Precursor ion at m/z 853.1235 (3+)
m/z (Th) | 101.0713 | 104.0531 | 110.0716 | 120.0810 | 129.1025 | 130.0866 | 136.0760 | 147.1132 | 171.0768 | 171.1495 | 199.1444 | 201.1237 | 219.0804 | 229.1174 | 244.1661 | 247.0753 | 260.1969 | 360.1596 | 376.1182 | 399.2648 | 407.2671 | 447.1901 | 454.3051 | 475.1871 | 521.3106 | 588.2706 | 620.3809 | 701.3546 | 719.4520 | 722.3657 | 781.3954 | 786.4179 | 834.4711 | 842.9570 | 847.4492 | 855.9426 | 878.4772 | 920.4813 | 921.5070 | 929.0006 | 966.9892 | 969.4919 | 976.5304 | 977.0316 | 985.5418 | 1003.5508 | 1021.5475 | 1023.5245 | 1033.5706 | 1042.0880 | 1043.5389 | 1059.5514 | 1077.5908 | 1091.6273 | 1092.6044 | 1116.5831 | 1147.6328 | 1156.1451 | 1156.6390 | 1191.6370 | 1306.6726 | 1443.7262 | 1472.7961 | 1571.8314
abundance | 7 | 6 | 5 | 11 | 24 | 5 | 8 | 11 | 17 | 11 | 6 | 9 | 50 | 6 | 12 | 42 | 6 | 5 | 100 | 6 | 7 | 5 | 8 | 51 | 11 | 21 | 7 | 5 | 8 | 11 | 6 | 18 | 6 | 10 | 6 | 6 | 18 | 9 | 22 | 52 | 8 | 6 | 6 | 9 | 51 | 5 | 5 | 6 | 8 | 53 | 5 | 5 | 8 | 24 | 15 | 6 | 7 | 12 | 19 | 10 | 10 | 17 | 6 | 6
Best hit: DMEVLLTAIKHDNGVSDVVNFIK - 0.99
Modified residues: none
Calculated mass: 2556.3258 Da
Explained intensity: 87%
Bond coverage: 20 of 22
Protein match: ATP/GTP-binding site motif A (P-loop):HypB/UreG, nucleotide-binding:Hydrogenase accessory protein HypB (MMP1520, Q6LX33)
Species: Methanococcus maripaludis
Neutral mass: 2556.349 Da
Order not shown by the fragments: D1-M2, G14-V15
Explained peaks: 376.1182 (b3); 1042.0880 (y19²⁺); 929.0006 (y17²⁺); 985.5418 (y18²⁺); 475.1871 (b4); 219.0804 (a2); 247.0753 (b2); 1091.6273 (y20²⁺); 129.1025 (y1-H2O); 921.5070 (y8); 588.2706 (b5); 1156.6390 (y21²⁺ iso1); 786.4179 (y14²⁺); 878.4772 (y16²⁺); 1443.7262 (y13); 1156.1451 (y21²⁺); 722.3657 (y13²⁺); 120.0810 (imm. F); 521.3106 (y4); 171.1495 (VV-CO internal); 147.1132 (y1); 1306.6726 (y12); 1191.6370 (y11); 842.9570 (y15²⁺); 201.1237 (EV-CO internal); 920.4813 (y17-NH3²⁺); 977.0316 (y18-NH3²⁺); 719.4520 (y6); 1077.5908 (y10); 1033.5706 (y19-NH3²⁺); 407.2671 (y3); 620.3809 (y5); 1147.6328 (y21-NH3²⁺); 976.5304 (y18-H2O²⁺); 229.1174 (EV internal); 969.4919 (b18²⁺); 1571.8314 (y14); 260.1969 (y2); 834.4711 (y7); 847.4492 (precursor-NH3³⁺); 104.0531 (imm. M); 199.1444 (VV internal); 399.2648 (LLTA internal); 110.0716 (imm. H); 1003.5508 (y9-NH3); 360.1596 (MEV internal); 701.3546 (b6); 447.1901 (a4); 130.0866 (y1-NH3)

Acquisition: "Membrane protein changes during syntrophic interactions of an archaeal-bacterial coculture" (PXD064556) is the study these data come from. Organisms in this study: Nitratidesulfovibrio vulgaris str. Hildenborough and Methanococcus maripaludis S2. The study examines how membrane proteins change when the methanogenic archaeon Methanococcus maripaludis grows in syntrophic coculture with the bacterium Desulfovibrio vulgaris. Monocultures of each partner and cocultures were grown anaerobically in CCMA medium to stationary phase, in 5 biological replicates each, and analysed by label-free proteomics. Conditions of this sample: treatment: monoculture; material: whole cells; medium: CCMA medium, anaerobic, 37 °C; time: stationary phase. The digest was prepared with trypsin. Which instrument and fragmentation? Orbitrap Exploris 480 and HCD.